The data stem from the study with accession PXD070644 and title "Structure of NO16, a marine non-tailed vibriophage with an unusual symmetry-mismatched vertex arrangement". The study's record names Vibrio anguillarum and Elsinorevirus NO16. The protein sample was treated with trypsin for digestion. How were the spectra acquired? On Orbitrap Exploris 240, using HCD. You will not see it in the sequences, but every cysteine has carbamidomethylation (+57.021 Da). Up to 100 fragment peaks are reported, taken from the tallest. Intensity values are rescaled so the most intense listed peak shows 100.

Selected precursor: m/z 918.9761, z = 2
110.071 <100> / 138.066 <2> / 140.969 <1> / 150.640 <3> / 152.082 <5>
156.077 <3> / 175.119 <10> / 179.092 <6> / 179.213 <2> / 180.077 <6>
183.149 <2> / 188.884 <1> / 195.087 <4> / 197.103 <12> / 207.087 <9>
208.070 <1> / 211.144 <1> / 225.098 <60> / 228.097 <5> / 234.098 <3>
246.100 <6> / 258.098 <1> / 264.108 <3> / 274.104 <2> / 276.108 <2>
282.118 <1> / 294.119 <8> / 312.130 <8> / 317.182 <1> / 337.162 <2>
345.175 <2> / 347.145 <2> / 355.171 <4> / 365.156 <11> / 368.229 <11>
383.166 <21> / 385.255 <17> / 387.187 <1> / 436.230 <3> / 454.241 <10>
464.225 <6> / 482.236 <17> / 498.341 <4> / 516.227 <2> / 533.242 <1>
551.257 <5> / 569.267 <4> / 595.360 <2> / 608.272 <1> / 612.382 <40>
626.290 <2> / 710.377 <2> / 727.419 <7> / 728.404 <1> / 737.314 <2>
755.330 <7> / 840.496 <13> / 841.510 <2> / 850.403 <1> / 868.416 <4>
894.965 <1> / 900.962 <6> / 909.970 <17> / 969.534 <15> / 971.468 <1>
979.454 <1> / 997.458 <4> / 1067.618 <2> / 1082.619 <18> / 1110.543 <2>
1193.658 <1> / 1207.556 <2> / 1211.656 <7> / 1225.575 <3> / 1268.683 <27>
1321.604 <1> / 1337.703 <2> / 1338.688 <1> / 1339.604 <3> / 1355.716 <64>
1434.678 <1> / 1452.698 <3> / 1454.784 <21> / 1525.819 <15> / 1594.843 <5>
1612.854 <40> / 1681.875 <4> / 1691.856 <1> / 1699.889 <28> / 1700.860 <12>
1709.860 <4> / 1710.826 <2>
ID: HSSAVSGEIEIDNIPLR, probability 99%
Modified residues: none | Formula: C78H129N23O28 | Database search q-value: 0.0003 | Source protein: Viral coat protein P2 N-terminal domain-containing protein (EAY07_15855, A0AAW4ARE3) | Position in protein: 149-165 | Observed mass: 1835.938 Da
Peak assignments:
imm. H	110.071
y1	175.119
internal-IP-28	183.149
a2	197.103
b2-18	207.087
internal-IP	211.144
b2	225.098
internal-SGE	274.104
b3-18	294.119
b3	312.130
internal-SSAV	345.175
a4	355.171
b4-18	365.156
y3-17	368.229
b4	383.166
y3	385.255
internal-SGEI	387.187
a5	454.241
b5-18	464.225
b5	482.236
y4	498.341
b6-18	551.257
b6	569.267
y5-17	595.360
b7-18	608.272
y5	612.382
b7	626.290
y6-17	710.377
b8-18	737.314
b8	755.330
y7	840.496
b9-18	850.403
b9	868.416
precursor-18^2+	909.970
y8	969.534
b10-18	979.454
b10	997.458
y9	1082.619
b11	1110.543
y10-18	1193.658
b12-18	1207.556
y10	1211.656
b12	1225.575
y11	1268.683
b13-18	1321.604
y12-18	1337.703
y12-17	1338.688
b13	1339.604
y12	1355.716
b14-18	1434.678
b14	1452.698
y13	1454.784
y14	1525.819
y15-18	1594.843
y15	1612.854
y16-18	1681.875
y16	1699.889